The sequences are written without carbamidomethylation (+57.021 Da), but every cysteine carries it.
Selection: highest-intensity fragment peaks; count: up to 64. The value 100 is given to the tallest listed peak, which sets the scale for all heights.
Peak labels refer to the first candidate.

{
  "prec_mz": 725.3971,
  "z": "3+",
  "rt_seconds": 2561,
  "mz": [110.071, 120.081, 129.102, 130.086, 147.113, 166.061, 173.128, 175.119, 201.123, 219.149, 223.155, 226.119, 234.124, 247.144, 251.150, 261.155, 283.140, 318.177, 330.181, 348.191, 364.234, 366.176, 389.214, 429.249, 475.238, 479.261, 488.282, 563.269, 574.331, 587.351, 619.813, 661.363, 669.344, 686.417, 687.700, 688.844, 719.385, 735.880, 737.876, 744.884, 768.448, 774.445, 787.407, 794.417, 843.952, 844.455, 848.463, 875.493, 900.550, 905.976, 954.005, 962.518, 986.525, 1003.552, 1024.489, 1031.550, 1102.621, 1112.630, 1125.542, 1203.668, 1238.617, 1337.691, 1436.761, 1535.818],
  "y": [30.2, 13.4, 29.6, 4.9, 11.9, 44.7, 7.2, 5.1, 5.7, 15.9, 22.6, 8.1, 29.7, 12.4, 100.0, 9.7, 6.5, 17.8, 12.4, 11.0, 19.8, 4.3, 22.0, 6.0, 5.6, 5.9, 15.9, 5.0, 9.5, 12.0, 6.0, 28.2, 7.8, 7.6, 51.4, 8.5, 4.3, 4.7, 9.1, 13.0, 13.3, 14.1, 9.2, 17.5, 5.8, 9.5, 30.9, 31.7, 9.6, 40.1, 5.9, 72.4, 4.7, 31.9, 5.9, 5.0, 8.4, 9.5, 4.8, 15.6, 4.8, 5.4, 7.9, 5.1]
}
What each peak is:
y1: 147.11
y2: 261.16
y3: 318.18
y4: 389.21
y5: 488.28
y6: 587.35
y7: 686.42
y9: 900.55
y11: 1112.63
y15++: 768.45
y16++: 848.46
y17++: 905.98
y18++: 962.52
y19+++: 687.70
b2: 251.15
b3: 364.23
b4: 479.26
b8++: 475.24
b13++: 744.88
b14++: 794.42
b15++: 843.95
y1-H2O: 129.10
y1-NH3: 130.09
y18-NH3++: 954.01
b13-H2O++: 735.88
a2: 223.16
int HLD: 366.18
H immonium: 110.07
b15++ isotope: 844.46
Call: IHLDCPGRIPDTIVVVAGNK (confident)
Mods: only the fixed ones
Formula: C95H160N28O28S
Calculated mass: 2173.1678 Da
Explained intensity: 60%
Source protein: Myosin-binding protein C, cardiac-type (MYBPC3, Q14896)
Protein positions: 647-666
Protein's organism: Homo sapiens
Neutral mass: 2173.169 Da

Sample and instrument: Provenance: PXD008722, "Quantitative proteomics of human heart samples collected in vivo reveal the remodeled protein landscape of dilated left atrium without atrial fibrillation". The sample under study is from Homo sapiens. Sample details: material: right atrium biopsy; clinical group: mitral valve regurgitation; fraction: 5. enzyme=trypsin. Acquired on Q Exactive with HCD.